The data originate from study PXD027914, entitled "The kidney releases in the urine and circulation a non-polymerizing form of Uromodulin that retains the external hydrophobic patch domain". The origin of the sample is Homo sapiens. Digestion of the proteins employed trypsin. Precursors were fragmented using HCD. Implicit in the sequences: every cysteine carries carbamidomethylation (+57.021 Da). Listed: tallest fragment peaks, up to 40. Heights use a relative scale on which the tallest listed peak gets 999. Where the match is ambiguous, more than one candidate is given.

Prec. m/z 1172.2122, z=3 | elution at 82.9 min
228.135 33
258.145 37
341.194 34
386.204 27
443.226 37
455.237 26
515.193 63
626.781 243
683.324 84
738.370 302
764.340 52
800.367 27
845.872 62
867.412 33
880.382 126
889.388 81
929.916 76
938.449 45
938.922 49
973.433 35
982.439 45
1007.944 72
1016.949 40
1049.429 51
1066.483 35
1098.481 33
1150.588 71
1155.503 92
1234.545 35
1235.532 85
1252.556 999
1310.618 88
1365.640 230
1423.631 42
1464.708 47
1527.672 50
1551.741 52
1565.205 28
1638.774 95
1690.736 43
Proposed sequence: SAVQGPPERDLCGCYSVSSVLPGCAEPWNHGK
Estimated probability: 90%
Could also be: -
Elemental formula: C149H228N44O49S3
Theoretical neutral mass: 3513.5864 Da
Precursor mass error: +8.1 ppm
Share of listed intensity explained: 95%
Bond coverage: 20 of 31
Protein: Immunoglobulin heavy constant alpha 1 (IGHA1, P01876)
Residues: 169-200
Species: Homo sapiens
Annotated peaks:
internal VQ: 228.135
b3: 258.145
y3: 341.194
b4: 386.204
b5: 443.226
y4: 455.237
internal PGCAE: 515.193
y11 2+: 626.781
y12 2+: 683.324
y6: 738.370
b14 2+: 764.340
b15 2+: 845.872
y7: 867.412
b16-H2O 2+: 880.382
b16 2+: 889.388
b17-H2O 2+: 929.916
y8: 938.449
b17 2+: 938.922
b18-H2O 2+: 973.433
b18 2+: 982.439
b19-H2O 2+: 1016.949
b20-H2O 2+: 1066.483
y9: 1098.481
b11: 1150.588
y10: 1155.503
y11-H2O: 1234.545
y11-NH3: 1235.532
y11: 1252.556
b12: 1310.618
y12: 1365.640
y13: 1464.708
b14: 1527.672
y14: 1551.741
y28 2+: 1565.205
y15: 1638.774
b15: 1690.736